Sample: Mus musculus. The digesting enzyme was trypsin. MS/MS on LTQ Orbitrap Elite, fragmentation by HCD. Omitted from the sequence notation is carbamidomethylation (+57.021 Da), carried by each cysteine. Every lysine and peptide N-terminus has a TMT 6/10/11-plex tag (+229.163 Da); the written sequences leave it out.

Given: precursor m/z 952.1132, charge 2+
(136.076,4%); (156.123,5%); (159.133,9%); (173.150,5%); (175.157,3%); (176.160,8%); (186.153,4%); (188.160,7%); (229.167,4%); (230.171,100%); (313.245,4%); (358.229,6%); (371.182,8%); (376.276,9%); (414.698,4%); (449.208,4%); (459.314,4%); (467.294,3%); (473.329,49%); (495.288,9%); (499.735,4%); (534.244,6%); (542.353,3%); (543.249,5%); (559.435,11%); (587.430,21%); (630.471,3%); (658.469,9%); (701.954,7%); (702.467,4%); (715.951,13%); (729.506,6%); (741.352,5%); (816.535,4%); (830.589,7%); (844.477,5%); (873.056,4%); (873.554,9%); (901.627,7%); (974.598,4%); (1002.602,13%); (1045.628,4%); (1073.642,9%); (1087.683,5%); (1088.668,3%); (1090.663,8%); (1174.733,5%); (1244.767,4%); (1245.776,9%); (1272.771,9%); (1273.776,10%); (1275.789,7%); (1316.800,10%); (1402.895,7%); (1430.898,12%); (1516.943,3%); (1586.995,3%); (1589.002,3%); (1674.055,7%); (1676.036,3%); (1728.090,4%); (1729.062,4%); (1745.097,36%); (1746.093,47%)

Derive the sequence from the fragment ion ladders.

The neutral mass calculated from the precursor m/z 952.1132 and charge 2+ is 1902.212 Da.

y ladder as read from the C-terminus, with water plus a proton (19.018) as the base:
y1 376.276: +357.258 = K(+229.16)
y2 473.329: +97.053 = P
y3 830.589: +357.260 = K(+229.16)
y4 901.627: +71.038 = A
y6 1087.683: +186.056 = possibly A + D, or E + G
y7 1174.733: +87.050 = S
y8 1245.776: +71.043 = A
y9 1316.800: +71.024 = A
Difference between MH+ and the last y ion: 586.42 = K(+229.16) with the terminal +229.16

b ladder as read from the N-terminus, with a proton (1.007) as the base:
b1 587.430: +586.423 = K(+229.16) with the terminal +229.16
b2 658.469: +71.039 = A
b3 729.506: +71.037 = A
b4 816.535: +87.029 = S
b5 873.554: +57.019 = G
b6 1002.602: +129.048 = E
b7 1073.642: +71.040 = A
b8 1430.898: +357.256 = K(+229.16)
Interval from the last b ion to the full peptide (MH+ less H2O): 454.31 = possibly K(+229.16) + P

Answer: the peptide is KAASGEAKPK, with calculated mass 1902.207 Da.

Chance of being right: 99%
Fragment annotation:
intact tag	230.171
y2	473.329
b1	587.430
b8^2+	715.951
b6	1002.602
b8	1430.898
a1	559.435
y9	1316.800
b7	1073.642
b2	658.469
b5	873.554
y1	376.276
y8	1245.776
y4	901.627
a8	1402.895
y3	830.589
b3	729.506
y6	1087.683
y7	1174.733
b4	816.535
a2	630.471